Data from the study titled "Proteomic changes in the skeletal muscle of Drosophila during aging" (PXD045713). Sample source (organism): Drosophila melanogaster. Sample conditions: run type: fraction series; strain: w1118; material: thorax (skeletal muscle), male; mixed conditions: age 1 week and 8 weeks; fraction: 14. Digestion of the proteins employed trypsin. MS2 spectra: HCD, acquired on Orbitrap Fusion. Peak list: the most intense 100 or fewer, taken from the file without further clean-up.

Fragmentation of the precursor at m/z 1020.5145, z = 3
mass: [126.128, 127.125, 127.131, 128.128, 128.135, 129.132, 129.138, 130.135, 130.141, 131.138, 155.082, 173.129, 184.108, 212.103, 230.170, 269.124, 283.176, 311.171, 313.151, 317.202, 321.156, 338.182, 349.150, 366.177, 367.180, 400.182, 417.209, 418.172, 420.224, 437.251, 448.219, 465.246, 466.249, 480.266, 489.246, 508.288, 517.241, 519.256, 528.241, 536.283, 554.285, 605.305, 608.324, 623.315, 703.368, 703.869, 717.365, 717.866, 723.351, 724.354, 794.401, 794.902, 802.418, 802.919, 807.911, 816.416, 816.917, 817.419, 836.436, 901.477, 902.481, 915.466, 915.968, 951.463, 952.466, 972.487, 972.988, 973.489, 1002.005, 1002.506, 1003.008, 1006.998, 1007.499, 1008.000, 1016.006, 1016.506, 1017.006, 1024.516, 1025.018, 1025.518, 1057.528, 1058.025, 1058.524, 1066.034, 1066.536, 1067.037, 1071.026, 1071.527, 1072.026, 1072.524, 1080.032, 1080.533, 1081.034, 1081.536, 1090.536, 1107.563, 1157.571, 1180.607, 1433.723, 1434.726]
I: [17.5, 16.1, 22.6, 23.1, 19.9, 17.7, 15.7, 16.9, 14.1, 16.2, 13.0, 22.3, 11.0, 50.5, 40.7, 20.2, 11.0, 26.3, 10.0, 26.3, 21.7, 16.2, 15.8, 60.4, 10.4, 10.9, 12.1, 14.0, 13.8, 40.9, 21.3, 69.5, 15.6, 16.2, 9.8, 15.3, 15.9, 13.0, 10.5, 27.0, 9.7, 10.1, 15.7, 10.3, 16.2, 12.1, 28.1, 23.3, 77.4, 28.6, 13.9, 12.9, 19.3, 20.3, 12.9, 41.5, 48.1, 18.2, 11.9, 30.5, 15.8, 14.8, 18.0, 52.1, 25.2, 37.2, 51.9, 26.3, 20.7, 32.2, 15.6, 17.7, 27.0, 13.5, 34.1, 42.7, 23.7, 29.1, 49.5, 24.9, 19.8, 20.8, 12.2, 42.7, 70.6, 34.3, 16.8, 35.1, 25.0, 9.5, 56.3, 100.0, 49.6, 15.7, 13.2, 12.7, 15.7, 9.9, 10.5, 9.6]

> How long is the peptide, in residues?
It has 26 residues.

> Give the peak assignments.
901.477 -> y9 | 317.202 -> b1 | 480.266 -> b2 | 608.324 -> b3 | 723.351 -> b4 | 836.436 -> b5 | 951.463 -> b6 | 1107.563 -> b7 | 554.285 -> b7++ | 1433.723 -> b10 | 717.365 -> b10++ | 816.416 -> b12++ | 915.466 -> b14++ | 972.487 -> b15++ | 1016.006 -> b16++ | 1080.032 -> b17++ | 1090.536 -> b7-NH3 | 1006.998 -> b16-H2O++ | 1007.499 -> b16-NH3++ | 1071.026 -> b17-H2O++ | 1071.527 -> b17-NH3++ | 269.124 -> internal-GPN | 311.171 -> internal-PNV | 313.151 -> internal-PTN | 366.177 -> internal-PGPN | 400.182 -> internal-PTNS | 465.246 -> internal-PGPNV | 528.241 -> internal-PTNSQ | 536.283 -> internal-PGPNVA | 230.170 -> cleaved tag | 126.128 -> reporter ion | 127.125 -> reporter ion | 127.131 -> reporter ion | 128.128 -> reporter ion | 128.135 -> reporter ion | 129.132 -> reporter ion | 129.138 -> reporter ion | 130.135 -> reporter ion | 130.141 -> reporter ion | 131.138 -> reporter ion | 367.180 -> internal-PGPN 13C | 466.249 -> internal-PGPNV 13C | 717.866 -> b10++ 13C | 724.354 -> b4 13C | 816.917 -> b12++ 13C | 817.419 -> b12++ 13C2 | 902.481 -> y9 13C | 915.968 -> b14++ 13C | 952.466 -> b6 13C | 972.988 -> b15++ 13C | 973.489 -> b15++ 13C2 | 1008.000 -> b16-NH3++ 13C | 1016.506 -> b16++ 13C | 1017.006 -> b16++ 13C2 | 1072.026 -> b17-NH3++ 13C | 1072.524 -> b17-NH3++ 13C2 | 1080.533 -> b17++ 13C | 1081.034 -> b17++ 13C2 | 1081.536 -> b17++ 13C3 | 1434.726 -> b10 13C

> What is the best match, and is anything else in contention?
[+229.1629]-SYQDIDRPTQPTPTNSQPGPNVASIF
Est. probability: 0.99